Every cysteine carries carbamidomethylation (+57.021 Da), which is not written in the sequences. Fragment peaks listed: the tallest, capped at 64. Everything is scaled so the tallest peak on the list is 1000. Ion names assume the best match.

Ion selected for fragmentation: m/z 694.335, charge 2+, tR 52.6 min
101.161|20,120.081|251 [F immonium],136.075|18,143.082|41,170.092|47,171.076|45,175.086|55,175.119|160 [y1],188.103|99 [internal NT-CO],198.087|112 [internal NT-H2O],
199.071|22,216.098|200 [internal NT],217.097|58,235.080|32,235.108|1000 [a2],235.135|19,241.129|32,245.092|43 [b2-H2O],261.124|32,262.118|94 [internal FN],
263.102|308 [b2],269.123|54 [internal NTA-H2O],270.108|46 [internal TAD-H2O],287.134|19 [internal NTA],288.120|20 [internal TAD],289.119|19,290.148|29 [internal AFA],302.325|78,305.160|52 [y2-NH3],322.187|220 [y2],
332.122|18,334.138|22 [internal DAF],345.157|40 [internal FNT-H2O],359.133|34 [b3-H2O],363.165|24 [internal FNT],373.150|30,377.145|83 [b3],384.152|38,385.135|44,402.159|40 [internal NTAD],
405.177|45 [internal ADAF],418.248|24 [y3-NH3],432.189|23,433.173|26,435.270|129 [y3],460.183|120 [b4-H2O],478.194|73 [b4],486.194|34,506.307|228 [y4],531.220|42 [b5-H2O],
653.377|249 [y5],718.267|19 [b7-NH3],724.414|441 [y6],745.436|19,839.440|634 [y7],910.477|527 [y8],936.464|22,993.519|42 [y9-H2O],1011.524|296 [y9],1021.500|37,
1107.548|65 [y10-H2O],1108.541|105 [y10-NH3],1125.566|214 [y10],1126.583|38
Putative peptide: DFNTADAFAIFR (99%)
Modified residues: none; Calculated monoisotopic mass: 1386.6568 Da; Matched intensity: 88%; Backbone bonds with an ion: 10 of 11; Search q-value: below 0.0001

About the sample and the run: Species: Giardia duodenalis assemblage B. The sample: strain: WBC6; material: trophozoites; genotype: wild type (untransfected); medium: modified TYI-S-33. Protein cleavage by trypsin. The instrument was Q Exactive HF, and the fragmentation method was HCD.